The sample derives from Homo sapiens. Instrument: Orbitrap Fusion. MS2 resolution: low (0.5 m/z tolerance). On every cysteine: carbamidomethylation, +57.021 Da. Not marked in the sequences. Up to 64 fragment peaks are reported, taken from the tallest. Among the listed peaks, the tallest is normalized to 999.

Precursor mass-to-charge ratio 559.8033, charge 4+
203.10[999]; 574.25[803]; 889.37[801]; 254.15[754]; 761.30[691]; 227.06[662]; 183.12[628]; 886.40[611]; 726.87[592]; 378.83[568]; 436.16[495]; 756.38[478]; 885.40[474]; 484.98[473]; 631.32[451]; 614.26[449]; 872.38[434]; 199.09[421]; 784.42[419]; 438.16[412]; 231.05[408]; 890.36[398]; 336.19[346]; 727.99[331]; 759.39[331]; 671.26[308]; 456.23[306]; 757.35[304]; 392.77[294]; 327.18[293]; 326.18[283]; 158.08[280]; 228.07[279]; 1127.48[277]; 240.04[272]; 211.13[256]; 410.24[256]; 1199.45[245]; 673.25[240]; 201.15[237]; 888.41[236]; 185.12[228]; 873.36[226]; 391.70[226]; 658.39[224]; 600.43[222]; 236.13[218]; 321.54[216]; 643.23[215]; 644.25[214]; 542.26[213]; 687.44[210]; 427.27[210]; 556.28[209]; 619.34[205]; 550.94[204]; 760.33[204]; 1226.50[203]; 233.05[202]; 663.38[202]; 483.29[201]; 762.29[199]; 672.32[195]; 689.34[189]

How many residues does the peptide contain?
The peptide is 19 residues long.

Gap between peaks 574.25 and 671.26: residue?
Between the peaks lies a gap of 97.01, matching proline (P), for which the residue mass is 97.05.

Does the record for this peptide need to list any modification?
Yes, the peptide bears a heavy SILAC label on R1, a heavy SILAC label on K5, a heavy SILAC label on K15 and a heavy SILAC label on K19.

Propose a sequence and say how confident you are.
1) R[Label:13C(6)15N(4)]SPSK[Label:13C(6)15N(2)]PLPEVTDEYK[Label:13C(6)15N(2)]NDVK[Label:13C(6)15N(2)]: 99%

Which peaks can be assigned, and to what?
y3(2+) (185.12); b2-18 or y2-18 (236.13); y2 or b2 (254.15); b6(2+) (336.19); y6(2+) (391.70); b7(2+) (392.77); b4 (438.16); y7(2+) (456.23); y4 (483.29); y12(3+) (484.98); b5-18 (556.28); b5 (574.25); y15(3+) (600.43); y10(2+) (614.26); y5 (619.34); b12(2+) (663.38); b6 (671.26); y12(2+) (726.87); b7 (784.42); y9 (1127.48); y10 (1226.50)

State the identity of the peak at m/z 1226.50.
Ion: y10. m/z: 1226.50. Corresponds to the last 10 residues (VTDEYKNDVK), charge 1+.

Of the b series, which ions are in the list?
b4, b5, b6, b7 and b12.

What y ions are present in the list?
y3, y4, y5, y6, y7, y9, y10, y12 and y15.